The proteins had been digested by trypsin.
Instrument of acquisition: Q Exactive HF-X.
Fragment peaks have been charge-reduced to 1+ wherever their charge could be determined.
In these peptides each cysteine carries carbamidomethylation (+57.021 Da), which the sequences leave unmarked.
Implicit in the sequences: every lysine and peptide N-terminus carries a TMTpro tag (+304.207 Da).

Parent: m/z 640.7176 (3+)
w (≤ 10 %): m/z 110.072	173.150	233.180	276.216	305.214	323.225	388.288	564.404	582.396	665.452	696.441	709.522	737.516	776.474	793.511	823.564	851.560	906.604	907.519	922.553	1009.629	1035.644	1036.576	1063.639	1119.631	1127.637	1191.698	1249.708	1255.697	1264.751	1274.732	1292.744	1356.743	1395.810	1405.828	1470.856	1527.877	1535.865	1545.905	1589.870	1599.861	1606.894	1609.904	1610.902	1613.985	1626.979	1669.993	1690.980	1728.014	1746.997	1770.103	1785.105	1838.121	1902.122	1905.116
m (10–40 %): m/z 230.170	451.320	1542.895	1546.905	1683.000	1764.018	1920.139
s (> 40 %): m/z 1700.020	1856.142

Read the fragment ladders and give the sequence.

The neutral mass of the precursor (m/z 640.7176, 3+) is 1919.131 Da.

Stepping through the y ions from the C-terminus, beginning from water plus a proton (19.018):
y1 451.320: +432.302 = K(+304.21)
y2 564.404: +113.084 = L/I
y3 665.452: +101.048 = T
y4 793.511: +128.059 = Q
y5 922.553: +129.042 = E
Spacing between the final y ion and MH+: 997.59 = a gap that this step does not resolve

In the b series, reading runs from the N-terminus and begins at a proton (1.007):
b1 737.516: +736.509 = K(+304.21) with the terminal +304.21
b2 851.560: +114.044 = N
b4 1127.637: +276.077 = possibly E + M(+15.99)
b5 1255.697: +128.060 = Q
b6 1356.743: +101.046 = T
Step from the final b ion to the whole peptide (MH+ - H2O): 545.38 = possibly K(+304.21) + L/I

Given the precursor mass, the b ion at 851.560 and the y ion at 922.553 break bonds that are 147.03 apart: M(+15.99)

Result: KNM(ox)EQTIK, 1919.133 Da (calculated). The steps do not tell L from I, so the letters chosen there are not shown by the ladders.

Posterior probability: 0.99
Annotated peaks:
451.320 → y1
564.404 → y2
665.452 → y3
793.511 → y4
922.553 → y5
737.516 → b1
851.560 → b2
1127.637 → b4
1255.697 → b5
1356.743 → b6
1119.631 → y7-CH4SO
1063.639 → b4-CH4SO
1191.698 → b5-CH4SO
1292.744 → b6-CH4SO
1405.828 → b7-CH4SO
709.522 → a1
823.564 → a2
1920.139 → parent
305.214 → intact tag